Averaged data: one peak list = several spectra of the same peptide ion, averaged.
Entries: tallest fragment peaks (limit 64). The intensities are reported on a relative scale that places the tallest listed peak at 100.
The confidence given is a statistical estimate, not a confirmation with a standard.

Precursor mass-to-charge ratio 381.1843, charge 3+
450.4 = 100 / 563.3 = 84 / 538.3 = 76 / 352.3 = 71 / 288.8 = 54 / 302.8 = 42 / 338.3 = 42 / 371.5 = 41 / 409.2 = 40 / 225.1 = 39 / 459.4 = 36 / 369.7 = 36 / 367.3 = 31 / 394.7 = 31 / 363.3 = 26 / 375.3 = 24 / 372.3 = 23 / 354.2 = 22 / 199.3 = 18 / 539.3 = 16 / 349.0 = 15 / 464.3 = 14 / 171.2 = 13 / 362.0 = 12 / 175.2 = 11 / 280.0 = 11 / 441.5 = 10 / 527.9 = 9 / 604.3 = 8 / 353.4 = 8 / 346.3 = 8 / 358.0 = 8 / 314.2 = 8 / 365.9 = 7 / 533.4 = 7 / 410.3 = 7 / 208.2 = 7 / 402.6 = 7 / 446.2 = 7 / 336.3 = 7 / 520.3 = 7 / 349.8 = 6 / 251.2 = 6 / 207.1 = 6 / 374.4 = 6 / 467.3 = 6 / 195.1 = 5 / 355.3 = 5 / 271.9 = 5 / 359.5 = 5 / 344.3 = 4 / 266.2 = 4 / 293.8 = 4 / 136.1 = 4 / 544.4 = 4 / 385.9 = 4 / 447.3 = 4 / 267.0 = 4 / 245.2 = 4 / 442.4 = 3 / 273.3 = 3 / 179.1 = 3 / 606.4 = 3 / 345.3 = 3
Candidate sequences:
#1 SHELHEAYR: confident, 99%
Modifications: none; Explained intensity: 46%; Bond coverage: 7 of 8; Protein: Putative coatomer subunit alpha (SPBPJ4664.04, Q96WV5); Residues: 997-1005
Peaks accounted for:
175.2: y1+
409.2: y3+
538.3: y4+
394.7: y6++
459.4: y7++
527.9: y8++
352.3: y8+++
225.1: b2+
354.2: b3+
467.3: b4+
604.3: b5+
302.8: b5++
367.3: b6++
207.1: b2-H2O+
338.3: y2+ or y5++
375.3: p-H2O+++
136.1: immonium Y
355.3: b3+ isotope
410.3: y3+ isotope
539.3: y4+ isotope

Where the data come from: Organism(s): Schizosaccharomyces pombe. Peptides were fragmented with CID. Fragments were measured at unit resolution, so match them within 0.5 m/z.